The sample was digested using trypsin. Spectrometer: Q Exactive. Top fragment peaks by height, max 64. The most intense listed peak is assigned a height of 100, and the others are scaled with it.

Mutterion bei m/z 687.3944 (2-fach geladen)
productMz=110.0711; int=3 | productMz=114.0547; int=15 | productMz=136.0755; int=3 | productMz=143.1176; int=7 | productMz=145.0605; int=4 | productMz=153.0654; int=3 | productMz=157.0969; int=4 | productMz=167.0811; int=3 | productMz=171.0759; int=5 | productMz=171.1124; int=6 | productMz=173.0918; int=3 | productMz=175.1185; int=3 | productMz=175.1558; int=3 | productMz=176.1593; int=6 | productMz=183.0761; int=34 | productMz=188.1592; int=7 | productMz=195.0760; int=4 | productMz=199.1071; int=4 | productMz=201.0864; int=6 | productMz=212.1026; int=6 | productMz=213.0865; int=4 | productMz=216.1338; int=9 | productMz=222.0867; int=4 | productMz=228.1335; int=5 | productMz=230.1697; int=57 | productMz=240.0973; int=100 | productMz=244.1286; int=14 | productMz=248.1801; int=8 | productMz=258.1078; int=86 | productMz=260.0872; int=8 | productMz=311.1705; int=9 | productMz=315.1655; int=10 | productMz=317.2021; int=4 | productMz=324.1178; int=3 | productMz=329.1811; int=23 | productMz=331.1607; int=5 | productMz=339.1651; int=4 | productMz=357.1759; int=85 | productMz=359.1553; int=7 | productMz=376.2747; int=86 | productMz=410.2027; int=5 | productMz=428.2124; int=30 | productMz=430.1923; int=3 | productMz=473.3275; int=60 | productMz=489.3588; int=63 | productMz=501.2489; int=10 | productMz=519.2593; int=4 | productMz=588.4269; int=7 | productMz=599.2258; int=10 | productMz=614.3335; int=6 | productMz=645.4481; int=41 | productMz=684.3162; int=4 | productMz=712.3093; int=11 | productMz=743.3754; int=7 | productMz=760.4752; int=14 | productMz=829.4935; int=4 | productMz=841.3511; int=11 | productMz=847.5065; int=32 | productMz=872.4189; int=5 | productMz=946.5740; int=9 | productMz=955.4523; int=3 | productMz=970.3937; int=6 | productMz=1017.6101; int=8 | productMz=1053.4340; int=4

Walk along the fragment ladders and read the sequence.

A precursor at m/z 687.3944 with charge 2+ means a neutral mass of 1372.774 Da.

y ions, from the C-terminus, starting at water plus a proton (19.018):
y1 376.2747: +357.2569 = K(+229.16)
y2 489.3588: +113.0841 = L/I
y3 588.4269: +99.0681 = V
y4 645.4481: +57.0212 = G
y5 760.4752: +115.0271 = D
y6 847.5065: +87.0313 = S
y7 946.5740: +99.0675 = V
y8 1017.6101: +71.0361 = A
Beyond the last y ion, up to the whole peptide (MH+): 356.17 = a gap that this step does not resolve

b series read N-terminus first; origin at a proton (1.007):
b1 114.0547: +113.0474 = A with the terminal +42.01
b2 201.0864: +87.0317 = S
b3 258.1078: +57.0214 = G
b4 357.1759: +99.0681 = V
b5 428.2124: +71.0365 = A

matched_peptide = (+42.01)-ASGVAVSDGVIK(+229.16); calculated_mass = 1372.776 Da. Note that the steps do not separate L from I.

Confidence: 0.99
What each peak is: [(376.2747, "y1"), (489.3588, "y2"), (588.4269, "y3"), (645.4481, "y4"), (760.4752, "y5"), (847.5065, "y6"), (946.5740, "y7"), (1017.6101, "y8"), (114.0547, "b1"), (201.0864, "b2"), (258.1078, "b3"), (357.1759, "b4"), (428.2124, "b5"), (829.4935, "y6-18"), (183.0761, "b2-18"), (240.0973, "b3-18"), (339.1651, "b4-18"), (410.2027, "b5-18"), (173.0918, "a2"), (329.1811, "a4"), (143.1176, "internal VA-28"), (145.0605, "internal SG"), (157.0969, "internal GV"), (171.1124, "internal VA"), (228.1335, "internal GVA"), (244.1286, "internal SGV"), (260.0872, "internal SDG"), (315.1655, "internal SGVA"), (359.1553, "internal VSDG"), (230.1697, "intact tag")]